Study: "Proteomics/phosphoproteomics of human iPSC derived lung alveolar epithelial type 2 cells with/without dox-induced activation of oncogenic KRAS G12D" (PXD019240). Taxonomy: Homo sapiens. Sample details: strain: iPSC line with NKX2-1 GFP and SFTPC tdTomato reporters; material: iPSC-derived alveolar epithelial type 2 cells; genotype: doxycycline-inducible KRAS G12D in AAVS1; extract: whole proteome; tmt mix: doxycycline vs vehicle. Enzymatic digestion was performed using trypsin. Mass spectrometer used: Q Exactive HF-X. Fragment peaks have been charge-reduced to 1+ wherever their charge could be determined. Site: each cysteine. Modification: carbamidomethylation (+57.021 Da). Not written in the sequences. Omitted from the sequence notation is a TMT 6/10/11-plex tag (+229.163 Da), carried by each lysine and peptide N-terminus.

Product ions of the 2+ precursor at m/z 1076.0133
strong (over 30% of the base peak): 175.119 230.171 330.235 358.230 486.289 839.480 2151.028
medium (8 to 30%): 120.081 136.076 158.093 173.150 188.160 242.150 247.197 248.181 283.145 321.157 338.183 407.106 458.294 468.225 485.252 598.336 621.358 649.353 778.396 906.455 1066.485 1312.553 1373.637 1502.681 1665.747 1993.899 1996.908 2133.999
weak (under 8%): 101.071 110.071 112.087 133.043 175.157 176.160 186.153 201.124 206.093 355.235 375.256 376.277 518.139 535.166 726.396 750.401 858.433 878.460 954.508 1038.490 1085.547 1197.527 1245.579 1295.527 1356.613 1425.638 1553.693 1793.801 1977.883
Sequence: QQYEQCMDLQLFYR (prob. 99%)
Elemental formula: C92[13C]4H144N23[15N]O28S2
Monoisotopic mass: 2150.0128 Da
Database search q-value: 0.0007
Protein: Spectrin alpha chain, non-erythrocytic 1 (SPTAN1, Q13813)
Protein positions: 461-474
Observed mass: 2150.012 Da
Stretches of unproven order: none
Fragment annotation: 101.071 (Imm-Q); 112.087 (Imm-R-17); 120.081 (Imm-F); 133.043 (Imm-C(cam)); 136.076 (Imm-Y); 158.093 (y1-17); 175.119 (y1); 230.171 (whole tag); 242.150 (int(LQ)); 321.157 (y2-17); 330.235 (a1); 338.183 (y2); 355.235 (int(LQL)); 358.230 (b1); 407.106 (int(CMD)); 458.294 (a2); 468.225 (y3-17); 485.252 (y3); 486.289 (b2); 535.166 (int(QCMD)); 598.336 (y4); 621.358 (a3); 649.353 (b3); 726.396 (y5); 750.401 (a4); 778.396 (b4); 839.480 (y6); 878.460 (a5); 906.455 (b5); 954.508 (y7); 1038.490 (a6); 1066.485 (b6); 1085.547 (y8); 1197.527 (b7); 1245.579 (y9); 1295.527 (b8-17); 1312.553 (b8); 1356.613 (y10-17); 1373.637 (y10); 1425.638 (b9); 1502.681 (y11); 1553.693 (b10); 1665.747 (y12); 1793.801 (y13); 2151.028 (precursor)